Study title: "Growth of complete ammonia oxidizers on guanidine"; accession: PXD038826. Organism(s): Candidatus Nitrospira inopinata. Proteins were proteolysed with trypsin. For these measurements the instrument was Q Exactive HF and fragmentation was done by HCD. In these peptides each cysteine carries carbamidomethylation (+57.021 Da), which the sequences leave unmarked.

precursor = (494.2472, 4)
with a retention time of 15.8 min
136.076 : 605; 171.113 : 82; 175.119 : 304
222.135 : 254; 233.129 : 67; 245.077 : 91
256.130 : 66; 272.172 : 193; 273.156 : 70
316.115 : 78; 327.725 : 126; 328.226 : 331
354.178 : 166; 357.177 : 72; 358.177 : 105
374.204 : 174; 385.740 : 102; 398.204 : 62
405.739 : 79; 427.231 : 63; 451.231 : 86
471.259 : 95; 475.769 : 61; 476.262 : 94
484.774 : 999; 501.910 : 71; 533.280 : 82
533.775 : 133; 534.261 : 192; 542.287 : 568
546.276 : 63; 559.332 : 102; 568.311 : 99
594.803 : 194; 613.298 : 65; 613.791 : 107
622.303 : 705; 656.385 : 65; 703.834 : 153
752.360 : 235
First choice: (+43.01)-TKTPPYCDGTHQTLRR (prob. 0.75); or TK(+43.01)TPPYCDGTHQTLRR (prob. 0.15)
The site of the modification is ambiguous.
Protein match: Iron-binding zinc finger CDGSH type domain-containing protein (NITINOP_0170, A0A0S4KPR7) | Residues: 65-80 | Organism: Candidatus Nitrospira | Neutral mass: 1972.960 Da
What each peak is for the first candidate: 175.119 y1+ +R, 405.739 y6++, 484.774 y8++ +GT, 542.287 y9++ +D, 622.303 y10++ +C, 703.834 y11++ +Y, 752.360 y12++ +P, 501.910 y12+++, 534.261 y13+++ +P, 273.156 b2+ +(+43.01)-TK, 374.204 b3+ +T, 471.259 b4+ +P, 568.311 b5+ +P, 656.385 y5-NH3+, 475.769 y8-H2O++, 476.262 y8-NH3++, 533.280 y9-H2O++, 533.775 y9-NH3++, 613.298 y10-H2O++, 613.791 y10-NH3++, 256.130 b2-NH3+, 357.177 b3-NH3+, 358.177 internal PPY, 136.076 immonium Y